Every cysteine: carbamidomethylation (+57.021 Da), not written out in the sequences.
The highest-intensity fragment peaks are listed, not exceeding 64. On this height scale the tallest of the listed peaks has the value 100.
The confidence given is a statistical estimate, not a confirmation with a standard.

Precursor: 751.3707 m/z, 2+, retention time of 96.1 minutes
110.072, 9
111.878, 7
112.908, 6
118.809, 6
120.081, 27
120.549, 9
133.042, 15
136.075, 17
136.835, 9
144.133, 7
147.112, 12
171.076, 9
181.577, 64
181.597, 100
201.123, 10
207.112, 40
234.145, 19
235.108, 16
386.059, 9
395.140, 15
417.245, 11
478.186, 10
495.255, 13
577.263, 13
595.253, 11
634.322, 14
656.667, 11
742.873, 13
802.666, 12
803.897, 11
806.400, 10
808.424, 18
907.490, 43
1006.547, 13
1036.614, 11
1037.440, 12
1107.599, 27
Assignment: SFCTVVDVVNFSK
Assignment confidence: 0.99
Mods: only the fixed ones; Intensity explained: 45%; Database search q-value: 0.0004; Source protein: Fibromodulin (FMOD, Q06828); Location: 332-344; Measured neutral mass: 1500.727 Da; Specificity: one end was not made by the enzyme
Explained peaks: 120.081 F immonium, 133.042 C(cam) immonium, 147.112 y1, 201.123 internal TV, 207.112 a2, 234.145 y2, 235.108 b2, 395.140 b3, 495.255 y4, 595.253 b5, 634.322 y11^2, 808.424 y7, 907.490 y8, 1006.547 y9, 1107.599 y10

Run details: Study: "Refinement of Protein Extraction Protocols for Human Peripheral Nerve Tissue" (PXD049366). Sample species: Homo sapiens. Sample conditions: material: sural nerve tissue, fresh frozen; extract: 8 M urea, Bioruptor sonication. Proteolytic enzyme: trypsin. How were the spectra acquired? On Orbitrap Eclipse, using HCD.